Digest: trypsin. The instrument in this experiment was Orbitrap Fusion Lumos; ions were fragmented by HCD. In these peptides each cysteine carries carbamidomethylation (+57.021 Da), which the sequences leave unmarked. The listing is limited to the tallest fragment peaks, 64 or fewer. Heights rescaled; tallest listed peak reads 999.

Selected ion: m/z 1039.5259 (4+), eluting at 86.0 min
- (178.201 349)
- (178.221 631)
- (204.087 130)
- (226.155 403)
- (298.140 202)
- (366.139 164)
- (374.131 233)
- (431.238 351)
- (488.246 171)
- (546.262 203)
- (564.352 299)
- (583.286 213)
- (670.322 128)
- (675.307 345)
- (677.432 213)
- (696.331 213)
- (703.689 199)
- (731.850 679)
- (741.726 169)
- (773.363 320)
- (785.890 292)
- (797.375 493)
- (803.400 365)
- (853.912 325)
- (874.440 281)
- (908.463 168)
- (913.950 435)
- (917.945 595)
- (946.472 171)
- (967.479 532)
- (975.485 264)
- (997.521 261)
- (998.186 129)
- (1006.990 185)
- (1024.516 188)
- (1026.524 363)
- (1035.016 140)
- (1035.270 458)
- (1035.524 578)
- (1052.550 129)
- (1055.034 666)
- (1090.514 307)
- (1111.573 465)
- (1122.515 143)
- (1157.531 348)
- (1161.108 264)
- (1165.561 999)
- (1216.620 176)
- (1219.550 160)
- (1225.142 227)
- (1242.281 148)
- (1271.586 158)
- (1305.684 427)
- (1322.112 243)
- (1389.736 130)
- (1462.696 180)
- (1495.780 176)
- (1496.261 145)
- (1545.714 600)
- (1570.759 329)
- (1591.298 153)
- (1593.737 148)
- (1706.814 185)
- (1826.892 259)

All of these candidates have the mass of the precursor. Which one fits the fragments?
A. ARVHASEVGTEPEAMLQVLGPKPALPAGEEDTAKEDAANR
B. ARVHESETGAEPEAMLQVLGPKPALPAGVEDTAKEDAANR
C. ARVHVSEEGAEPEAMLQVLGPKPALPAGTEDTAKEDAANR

C, ARVHVSEEGAEPEAMLQVLGPKPALPAGTEDTAKEDAANR. Match counts for b and y ions: 10 for A, 10 for B and 36 for C.

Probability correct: 99%
Identified fragments:
- 226.16: PK internal
- 298.14: AEP internal
- 431.24: y(4)
- 488.25: y(9)(2+)
- 546.26: y(5)
- 583.29: b(11)(2+)
- 670.32: PEAMLQ internal
- 675.31: y(6)
- 696.33: b(13)(2+)
- 703.69: y(21)(3+)
- 731.85: b(14)(2+)
- 773.36: y(15)(2+)
- 797.38: b(15)(2+)
- 803.40: y(7)
- 853.91: b(16)(2+)
- 874.44: y(8)
- 908.46: b(8)
- 913.95: y(18)(2+)
- 917.95: b(17)(2+)
- 967.48: b(18)(2+)
- 975.49: y(9)
- 997.52: y(29)(3+)
- 1026.52: y(20)(2+)
- 1035.02: prec-H2O(4+)
- 1035.27: prec-NH3(4+)
- 1035.52: prec-NH3(4+) M+1
- 1055.03: y(21)(2+)
- 1090.51: y(10)
- 1111.57: y(22)(2+)
- 1161.11: y(23)(2+)
- 1165.56: b(11)
- 1216.62: y(24)-NH3(2+)
- 1219.55: y(11)
- 1225.14: y(24)(2+)
- 1242.28: b(36)(3+)
- 1305.68: b(25)(2+)
- 1389.74: b(27)(2+)
- 1462.70: b(14)
- 1495.78: y(29)(2+)
- 1545.71: y(15)
- 1593.74: b(15)
- 1706.81: b(16)
- 1826.89: y(18)